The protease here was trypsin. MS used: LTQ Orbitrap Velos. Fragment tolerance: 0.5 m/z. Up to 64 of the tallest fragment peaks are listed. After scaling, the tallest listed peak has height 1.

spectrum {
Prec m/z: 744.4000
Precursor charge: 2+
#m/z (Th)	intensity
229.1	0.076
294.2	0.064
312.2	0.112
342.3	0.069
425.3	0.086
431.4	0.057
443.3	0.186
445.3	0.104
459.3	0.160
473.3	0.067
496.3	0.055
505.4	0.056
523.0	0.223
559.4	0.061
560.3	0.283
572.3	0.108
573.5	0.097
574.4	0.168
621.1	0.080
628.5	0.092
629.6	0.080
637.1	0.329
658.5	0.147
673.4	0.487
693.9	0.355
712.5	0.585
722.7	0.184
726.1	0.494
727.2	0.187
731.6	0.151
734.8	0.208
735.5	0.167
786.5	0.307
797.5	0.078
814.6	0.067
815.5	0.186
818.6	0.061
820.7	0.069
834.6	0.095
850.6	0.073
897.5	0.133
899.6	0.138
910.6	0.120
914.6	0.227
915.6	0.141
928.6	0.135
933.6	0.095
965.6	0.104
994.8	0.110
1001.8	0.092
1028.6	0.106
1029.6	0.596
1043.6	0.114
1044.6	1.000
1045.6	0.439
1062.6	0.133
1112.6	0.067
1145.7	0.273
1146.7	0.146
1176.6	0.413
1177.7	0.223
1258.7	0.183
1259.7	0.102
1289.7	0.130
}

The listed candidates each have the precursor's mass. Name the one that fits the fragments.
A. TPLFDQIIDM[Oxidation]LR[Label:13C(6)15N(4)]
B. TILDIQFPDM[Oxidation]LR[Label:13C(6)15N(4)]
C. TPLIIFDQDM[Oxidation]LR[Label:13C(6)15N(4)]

Answer A: TPLFDQIIDM[Oxidation]LR[Label:13C(6)15N(4)].

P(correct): 0.90
Matched peaks:
y8+ 1029.6
y5+ 673.4
y9+ 1176.6
y11++ 693.9
y6+ 786.5
y4+ 560.3
y7+ 914.6
y9+ iso1 1177.7
b7+ 815.5
b5+ 574.4
precursor-H2O++ 735.5
b4+ 459.3
y7+ iso1 915.6
b8+ 928.6
y7-NH3+ 897.5
y10+ 1289.7
b8-H2O+ 910.6
b9+ 1043.6
b3+ 312.2
y3+ 445.3
b7-H2O+ 797.5
b3-H2O+ 294.2
a4+ 431.4